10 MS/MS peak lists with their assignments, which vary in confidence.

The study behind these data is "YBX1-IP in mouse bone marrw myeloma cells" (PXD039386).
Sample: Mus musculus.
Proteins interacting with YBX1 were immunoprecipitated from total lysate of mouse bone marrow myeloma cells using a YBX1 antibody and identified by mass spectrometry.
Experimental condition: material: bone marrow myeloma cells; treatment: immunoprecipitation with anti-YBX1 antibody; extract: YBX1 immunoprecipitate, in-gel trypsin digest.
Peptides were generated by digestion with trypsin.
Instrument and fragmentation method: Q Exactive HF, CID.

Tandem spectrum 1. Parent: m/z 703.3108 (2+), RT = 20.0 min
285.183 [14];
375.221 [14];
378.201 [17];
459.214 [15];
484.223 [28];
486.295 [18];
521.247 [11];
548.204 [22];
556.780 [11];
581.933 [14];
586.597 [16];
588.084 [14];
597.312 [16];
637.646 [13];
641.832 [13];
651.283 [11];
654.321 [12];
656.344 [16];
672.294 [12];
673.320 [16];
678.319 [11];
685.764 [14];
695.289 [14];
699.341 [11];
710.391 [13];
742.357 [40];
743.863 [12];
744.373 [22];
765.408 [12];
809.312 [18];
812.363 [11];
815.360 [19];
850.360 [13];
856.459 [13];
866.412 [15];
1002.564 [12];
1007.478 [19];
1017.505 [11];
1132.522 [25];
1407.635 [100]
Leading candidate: [Carbamidomethyl]-SEDC[Carbamidomethyl]FILDHGR [0.55]; alternatively SE[Carbamidomethyl]DC[Carbamidomethyl]FILDHGR [0.20]; alternatively something else [0.25]
The peaks do not settle the modification site.
Fragment matches for the first candidate:
285.183 [14] <none>;
375.221 [14] <none>;
378.201 [17] <none>;
459.214 [15] <none>;
484.223 [28] <y4>;
486.295 [18] <none>;
521.247 [11] <none>;
548.204 [22] <none>;
556.780 [11] <none>;
581.933 [14] <none>;
586.597 [16] <none>;
588.084 [14] <none>;
597.312 [16] <y5>;
637.646 [13] <none>;
641.832 [13] <none>;
651.283 [11] <none>;
654.321 [12] <none>;
656.344 [16] <none>;
672.294 [12] <none>;
673.320 [16] <none>;
678.319 [11] <none>;
685.764 [14] <none>;
695.289 [14] <none>;
699.341 [11] <none>;
710.391 [13] <y6>;
742.357 [40] <none>;
743.863 [12] <none>;
744.373 [22] <none>;
765.408 [12] <none>;
809.312 [18] <b6>;
812.363 [11] <none>;
815.360 [19] <none>;
850.360 [13] <none>;
856.459 [13] <none>;
866.412 [15] <none>;
1002.564 [12] <none>;
1007.478 [19] <none>;
1017.505 [11] <y8>;
1132.522 [25] <y9>;
1407.635 [100] <none>

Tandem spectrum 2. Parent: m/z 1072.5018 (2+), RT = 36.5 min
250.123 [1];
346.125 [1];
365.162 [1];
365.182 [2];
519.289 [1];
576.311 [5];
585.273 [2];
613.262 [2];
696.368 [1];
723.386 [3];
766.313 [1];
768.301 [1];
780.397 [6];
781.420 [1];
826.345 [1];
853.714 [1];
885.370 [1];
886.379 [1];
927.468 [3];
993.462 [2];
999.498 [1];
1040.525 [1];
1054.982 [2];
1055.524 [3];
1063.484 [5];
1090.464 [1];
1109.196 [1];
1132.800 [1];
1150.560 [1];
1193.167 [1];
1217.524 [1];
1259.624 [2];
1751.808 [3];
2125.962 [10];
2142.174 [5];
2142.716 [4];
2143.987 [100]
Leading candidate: TGSFGYGNTGFGAFGFGSSGIR [0.90]
Elemental formula: C97H134N26O30; Precursor error: +6.1 ppm; Backbone bonds with an ion: 10 of 21; From protein: Keratin-associated protein 15-1 (Krtap15-1, Q9QZU5); Stretches of unproven order: T1-G2, S3-F4, G5-Y6, G7-T9, G10-F11, G12-A13, S18-R22
Fragment matches:
250.123 [1] <none>;
346.125 [1] <none>;
365.162 [1] <none>;
365.182 [2] <none>;
519.289 [1] <y5>;
576.311 [5] <y6>;
585.273 [2] <none>;
613.262 [2] <b6>;
696.368 [1] <none>;
723.386 [3] <y7>;
766.313 [1] <b8-H2O>;
768.301 [1] <none>;
780.397 [6] <y8>;
781.420 [1] <none>;
826.345 [1] <none>;
853.714 [1] <none>;
885.370 [1] <b9>;
886.379 [1] <b9+i>;
927.468 [3] <y9>;
993.462 [2] <y20²⁺>;
999.498 [1] <none>;
1040.525 [1] <none>;
1054.982 [2] <none>;
1055.524 [3] <y11>;
1063.484 [5] <parent-H2O²⁺>;
1090.464 [1] <none>;
1109.196 [1] <none>;
1132.800 [1] <none>;
1150.560 [1] <none>;
1193.167 [1] <none>;
1217.524 [1] <b13>;
1259.624 [2] <y13>;
1751.808 [3] <y18>;
2125.962 [10] <none>;
2142.174 [5] <none>;
2142.716 [4] <none>;
2143.987 [100] <parent>

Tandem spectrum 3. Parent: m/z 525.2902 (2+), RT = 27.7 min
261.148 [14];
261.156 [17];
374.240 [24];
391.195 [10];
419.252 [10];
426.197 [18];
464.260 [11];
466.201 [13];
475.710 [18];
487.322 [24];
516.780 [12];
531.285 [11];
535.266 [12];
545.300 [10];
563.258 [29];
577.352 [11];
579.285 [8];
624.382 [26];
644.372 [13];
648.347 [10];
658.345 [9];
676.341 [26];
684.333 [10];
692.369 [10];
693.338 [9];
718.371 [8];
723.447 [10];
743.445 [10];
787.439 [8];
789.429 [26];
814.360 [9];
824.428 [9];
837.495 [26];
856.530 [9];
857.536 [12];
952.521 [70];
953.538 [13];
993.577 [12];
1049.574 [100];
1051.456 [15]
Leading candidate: PDGGVHIIGGK [0.99]
Elemental formula: C46H76N14O14; Precursor error: -0.7 ppm; Backbone bonds with an ion: 7 of 10; Stretches of unproven order: G9-K11
Fragment matches:
261.148 [14] <none>;
261.156 [17] <y3>;
374.240 [24] <y4>;
391.195 [10] <none>;
419.252 [10] <y9²⁺>;
426.197 [18] <b5>;
464.260 [11] <none>;
466.201 [13] <none>;
475.710 [18] <none>;
487.322 [24] <y5>;
516.780 [12] <parent-NH3²⁺>;
531.285 [11] <none>;
535.266 [12] <a6>;
545.300 [10] <none>;
563.258 [29] <b6>;
577.352 [11] <none>;
579.285 [8] <none>;
624.382 [26] <y6>;
644.372 [13] <none>;
648.347 [10] <a7>;
658.345 [9] <none>;
676.341 [26] <b7>;
684.333 [10] <none>;
692.369 [10] <none>;
693.338 [9] <none>;
718.371 [8] <none>;
723.447 [10] <y7>;
743.445 [10] <none>;
787.439 [8] <none>;
789.429 [26] <b8>;
814.360 [9] <none>;
824.428 [9] <none>;
837.495 [26] <y9>;
856.530 [9] <none>;
857.536 [12] <none>;
952.521 [70] <y10>;
953.538 [13] <none>;
993.577 [12] <none>;
1049.574 [100] <parent>;
1051.456 [15] <none>

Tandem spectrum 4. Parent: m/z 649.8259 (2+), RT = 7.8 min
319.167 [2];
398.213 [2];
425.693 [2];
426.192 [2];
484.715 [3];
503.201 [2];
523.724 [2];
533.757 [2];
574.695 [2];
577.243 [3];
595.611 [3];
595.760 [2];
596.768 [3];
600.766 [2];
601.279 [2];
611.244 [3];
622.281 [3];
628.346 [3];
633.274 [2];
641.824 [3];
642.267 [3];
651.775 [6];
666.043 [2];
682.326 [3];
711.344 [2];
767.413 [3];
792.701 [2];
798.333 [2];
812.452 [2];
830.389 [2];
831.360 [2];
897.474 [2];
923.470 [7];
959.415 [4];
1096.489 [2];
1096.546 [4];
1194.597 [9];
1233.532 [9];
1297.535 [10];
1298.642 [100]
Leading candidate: [Carbamidomethyl]-RPDQQLQGDGK [0.25]; alternatively RPD[Carbamidomethyl]QQLQGDGK [0.05]; alternatively something else [0.70]
The peaks do not settle the modification site.
Fragment matches for the first candidate:
319.167 [2] <y3>;
398.213 [2] <b6²⁺>;
425.693 [2] <none>;
426.192 [2] <none>;
484.715 [3] <none>;
503.201 [2] <none>;
523.724 [2] <none>;
533.757 [2] <none>;
574.695 [2] <none>;
577.243 [3] <none>;
595.611 [3] <none>;
595.760 [2] <none>;
596.768 [3] <none>;
600.766 [2] <none>;
601.279 [2] <none>;
611.244 [3] <none>;
622.281 [3] <none>;
628.346 [3] <none>;
633.274 [2] <none>;
641.824 [3] <none>;
642.267 [3] <none>;
651.775 [6] <none>;
666.043 [2] <none>;
682.326 [3] <b5>;
711.344 [2] <none>;
767.413 [3] <none>;
792.701 [2] <none>;
798.333 [2] <none>;
812.452 [2] <none>;
830.389 [2] <none>;
831.360 [2] <none>;
897.474 [2] <none>;
923.470 [7] <b7>;
959.415 [4] <none>;
1096.489 [2] <none>;
1096.546 [4] <none>;
1194.597 [9] <none>;
1233.532 [9] <none>;
1297.535 [10] <none>;
1298.642 [100] <parent>

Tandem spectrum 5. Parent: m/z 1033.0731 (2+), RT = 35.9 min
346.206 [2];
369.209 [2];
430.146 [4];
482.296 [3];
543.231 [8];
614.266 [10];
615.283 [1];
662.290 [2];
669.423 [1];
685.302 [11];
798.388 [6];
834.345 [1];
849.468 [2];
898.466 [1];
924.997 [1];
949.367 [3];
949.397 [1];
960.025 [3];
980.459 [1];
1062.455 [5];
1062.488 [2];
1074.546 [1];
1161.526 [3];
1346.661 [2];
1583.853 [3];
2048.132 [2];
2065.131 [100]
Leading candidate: SPALLPSTVEGPPGAPLLQAK + a sodium ion in place of a proton (+21.982 Da) (site open) [0.40]; alternatively something else [0.60]
Fragment matches:
346.206 [2] <y3>;
369.209 [2] <b4>;
430.146 [4] <none>;
482.296 [3] <b5>;
543.231 [8] <none>;
614.266 [10] <none>;
615.283 [1] <none>;
662.290 [2] <none>;
669.423 [1] <y6>;
685.302 [11] <none>;
798.388 [6] <none>;
834.345 [1] <none>;
849.468 [2] <none>;
898.466 [1] <none>;
924.997 [1] <none>;
949.367 [3] <none>;
949.397 [1] <none>;
960.025 [3] <none>;
980.459 [1] <none>;
1062.455 [5] <none>;
1062.488 [2] <none>;
1074.546 [1] <b11>;
1161.526 [3] <none>;
1346.661 [2] <none>;
1583.853 [3] <y16>;
2048.132 [2] <none>;
2065.131 [100] <parent>

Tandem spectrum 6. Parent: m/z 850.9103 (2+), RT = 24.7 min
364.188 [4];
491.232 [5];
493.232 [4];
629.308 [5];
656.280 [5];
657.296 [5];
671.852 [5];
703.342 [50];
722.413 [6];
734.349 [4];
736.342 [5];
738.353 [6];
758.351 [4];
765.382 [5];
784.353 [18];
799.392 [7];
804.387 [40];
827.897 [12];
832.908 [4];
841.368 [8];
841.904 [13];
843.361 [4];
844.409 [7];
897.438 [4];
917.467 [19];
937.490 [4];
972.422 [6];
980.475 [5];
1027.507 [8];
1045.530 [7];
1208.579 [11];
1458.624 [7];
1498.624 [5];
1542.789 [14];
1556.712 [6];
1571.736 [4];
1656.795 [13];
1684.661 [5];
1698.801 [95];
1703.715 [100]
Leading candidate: SYIEYQLTPTNTN[Deamidated]R [0.45]; alternatively SYIEYQLTPTN[Deamidated]TNR [0.40]; alternatively something else [0.15]
The peaks do not settle the modification site.
From protein: Sorting nexin-9 (Snx9, Q91VH2)
Fragment matches for the first candidate:
364.188 [4] <b3>;
491.232 [5] <none>;
493.232 [4] <b4>;
629.308 [5] <none>;
656.280 [5] <none>;
657.296 [5] <none>;
671.852 [5] <none>;
703.342 [50] <y6>;
722.413 [6] <none>;
734.349 [4] <none>;
736.342 [5] <none>;
738.353 [6] <none>;
758.351 [4] <none>;
765.382 [5] <none>;
784.353 [18] <b6>;
799.392 [7] <none>;
804.387 [40] <y7>;
827.897 [12] <none>;
832.908 [4] <none>;
841.368 [8] <none>;
841.904 [13] <parent-H2O²⁺>;
843.361 [4] <none>;
844.409 [7] <none>;
897.438 [4] <b7>;
917.467 [19] <y8>;
937.490 [4] <none>;
972.422 [6] <none>;
980.475 [5] <b8-H2O>;
1027.507 [8] <y9-H2O>;
1045.530 [7] <y9>;
1208.579 [11] <y10>;
1458.624 [7] <none>;
1498.624 [5] <none>;
1542.789 [14] <none>;
1556.712 [6] <none>;
1571.736 [4] <none>;
1656.795 [13] <none>;
1684.661 [5] <none>;
1698.801 [95] <none>;
1703.715 [100] <none>

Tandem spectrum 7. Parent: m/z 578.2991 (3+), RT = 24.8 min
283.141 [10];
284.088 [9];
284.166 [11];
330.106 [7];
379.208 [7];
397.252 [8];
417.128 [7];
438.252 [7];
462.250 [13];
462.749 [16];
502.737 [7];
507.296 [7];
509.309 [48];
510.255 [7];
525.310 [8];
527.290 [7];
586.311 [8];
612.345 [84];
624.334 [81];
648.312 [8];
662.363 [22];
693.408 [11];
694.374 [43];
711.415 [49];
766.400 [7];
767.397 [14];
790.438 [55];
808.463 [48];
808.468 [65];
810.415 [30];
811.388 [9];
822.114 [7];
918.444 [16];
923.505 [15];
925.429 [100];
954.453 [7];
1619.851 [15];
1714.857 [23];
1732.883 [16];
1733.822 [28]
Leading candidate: QTALLDAD[Dehydrated]DPVSQLHK [0.50]; alternatively QTALLD[Dehydrated]ADDPVSQLHK [0.25]; alternatively QT[Dehydrated]ALLDADDPVSQLHK [0.10]; alternatively something else [0.15]
The peaks do not settle the modification site.
From protein: Recombining binding protein suppressor of hairless (Rbpj, P31266)
Fragment matches for the first candidate:
283.141 [10] <b3-H2O>;
284.088 [9] <internal-DAD[Dehydrated]>;
284.166 [11] <y2>;
330.106 [7] <none>;
379.208 [7] <internal-QLH>;
397.252 [8] <y3>;
417.128 [7] <none>;
438.252 [7] <none>;
462.250 [13] <y8²⁺>;
462.749 [16] <none>;
502.737 [7] <none>;
507.296 [7] <none>;
509.309 [48] <b5-H2O>;
510.255 [7] <none>;
525.310 [8] <y4>;
527.290 [7] <none>;
586.311 [8] <none>;
612.345 [84] <y5>;
624.334 [81] <b6-H2O>;
648.312 [8] <none>;
662.363 [22] <internal-PVSQLH>;
693.408 [11] <y6-H2O>;
694.374 [43] <y6-NH3>;
711.415 [49] <y6>;
766.400 [7] <none>;
767.397 [14] <none>;
790.438 [55] <none>;
808.463 [48] <none>;
808.468 [65] <y7>;
810.415 [30] <b8>;
811.388 [9] <none>;
822.114 [7] <none>;
918.444 [16] <none>;
923.505 [15] <y8>;
925.429 [100] <b9>;
954.453 [7] <none>;
1619.851 [15] <none>;
1714.857 [23] <none>;
1732.883 [16] <parent>;
1733.822 [28] <none>

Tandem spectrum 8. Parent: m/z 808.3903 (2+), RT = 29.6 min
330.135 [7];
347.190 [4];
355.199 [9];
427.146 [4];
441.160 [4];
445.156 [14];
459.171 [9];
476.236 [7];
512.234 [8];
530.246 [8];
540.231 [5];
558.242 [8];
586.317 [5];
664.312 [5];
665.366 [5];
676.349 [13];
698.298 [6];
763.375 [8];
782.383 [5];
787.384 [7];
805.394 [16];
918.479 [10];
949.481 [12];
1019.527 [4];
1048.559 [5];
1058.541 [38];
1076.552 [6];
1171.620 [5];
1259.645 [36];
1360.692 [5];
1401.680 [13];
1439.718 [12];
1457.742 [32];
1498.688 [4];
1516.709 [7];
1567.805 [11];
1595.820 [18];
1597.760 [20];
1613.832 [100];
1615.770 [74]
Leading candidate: VDDDLGT[Dehydrated]IESLEEAK [0.65]; alternatively something else [0.35]
Fragment matches:
330.135 [7] <b3>;
347.190 [4] <y3>;
355.199 [9] <none>;
427.146 [4] <b4-H2O>;
441.160 [4] <none>;
445.156 [14] <b4>;
459.171 [9] <internal-DDDL>;
476.236 [7] <y4>;
512.234 [8] <none>;
530.246 [8] <a5>;
540.231 [5] <b5-H2O>;
558.242 [8] <b5>;
586.317 [5] <y11²⁺>;
664.312 [5] <none>;
665.366 [5] <none>;
676.349 [13] <y6>;
698.298 [6] <b7>;
763.375 [8] <none>;
782.383 [5] <none>;
787.384 [7] <y7-H2O>;
805.394 [16] <y7>;
918.479 [10] <y8>;
949.481 [12] <none>;
1019.527 [4] <none>;
1048.559 [5] <none>;
1058.541 [38] <y10>;
1076.552 [6] <none>;
1171.620 [5] <y11>;
1259.645 [36] <none>;
1360.692 [5] <none>;
1401.680 [13] <y13>;
1439.718 [12] <none>;
1457.742 [32] <none>;
1498.688 [4] <y14-H2O>;
1516.709 [7] <y14>;
1567.805 [11] <none>;
1595.820 [18] <none>;
1597.760 [20] <none>;
1613.832 [100] <none>;
1615.770 [74] <parent>

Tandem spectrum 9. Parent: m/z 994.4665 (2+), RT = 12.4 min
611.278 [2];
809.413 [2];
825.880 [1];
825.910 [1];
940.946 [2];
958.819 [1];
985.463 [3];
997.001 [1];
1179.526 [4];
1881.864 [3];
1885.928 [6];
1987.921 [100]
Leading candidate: D[Dehydrated]GNKVDVVGATQGQAGSC[Carbamidomethyl]SR [0.20]; alternatively DGNKVD[Dehydrated]VVGATQGQAGSC[Carbamidomethyl]SR [0.20]; alternatively something else [0.60]
The peaks do not settle the modification site.
Fragment matches for the first candidate:
611.278 [2] <b6>;
809.413 [2] <b8>;
825.880 [1] <none>;
825.910 [1] <none>;
940.946 [2] <none>;
958.819 [1] <none>;
985.463 [3] <parent-H2O²⁺>;
997.001 [1] <none>;
1179.526 [4] <y12>;
1881.864 [3] <none>;
1885.928 [6] <none>;
1987.921 [100] <parent>

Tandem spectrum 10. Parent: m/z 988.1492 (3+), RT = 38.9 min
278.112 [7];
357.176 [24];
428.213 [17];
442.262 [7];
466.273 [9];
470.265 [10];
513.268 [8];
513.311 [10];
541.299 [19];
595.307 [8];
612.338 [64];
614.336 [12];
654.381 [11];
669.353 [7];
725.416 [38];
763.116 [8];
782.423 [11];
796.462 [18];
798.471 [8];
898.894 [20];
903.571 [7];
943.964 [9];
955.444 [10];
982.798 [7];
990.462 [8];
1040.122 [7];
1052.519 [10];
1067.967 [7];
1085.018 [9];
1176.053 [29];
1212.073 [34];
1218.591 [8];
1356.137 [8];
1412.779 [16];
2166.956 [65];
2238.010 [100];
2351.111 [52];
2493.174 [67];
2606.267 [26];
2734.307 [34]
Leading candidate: VEQIAAIAQELNELDYYDSH[Carbamidomethyl]NVNTR [0.20]; alternatively VEQIAAIAQELNE[Carbamidomethyl]LDYYDSHNVNTR [0.05]; alternatively VEQIAAIAQELNELDYYD[Carbamidomethyl]SHNVNTR [0.05]; alternatively something else [0.70]
The peaks do not settle the modification site.
Fragment matches for the first candidate:
278.112 [7] <none>;
357.176 [24] <b3>;
428.213 [17] <none>;
442.262 [7] <none>;
466.273 [9] <none>;
470.265 [10] <b4>;
513.268 [8] <none>;
513.311 [10] <none>;
541.299 [19] <b5>;
595.307 [8] <b6-NH3>;
612.338 [64] <b6>;
614.336 [12] <none>;
654.381 [11] <none>;
669.353 [7] <none>;
725.416 [38] <b7>;
763.116 [8] <none>;
782.423 [11] <none>;
796.462 [18] <b8>;
798.471 [8] <none>;
898.894 [20] <y14²⁺>;
903.571 [7] <none>;
943.964 [9] <none>;
955.444 [10] <y15²⁺>;
982.798 [7] <none>;
990.462 [8] <none>;
1040.122 [7] <none>;
1052.519 [10] <none>;
1067.967 [7] <none>;
1085.018 [9] <none>;
1176.053 [29] <y19²⁺>;
1212.073 [34] <none>;
1218.591 [8] <none>;
1356.137 [8] <none>;
1412.779 [16] <none>;
2166.956 [65] <y17>;
2238.010 [100] <y18>;
2351.111 [52] <y19>;
2493.174 [67] <y21>;
2606.267 [26] <y22>;
2734.307 [34] <y23>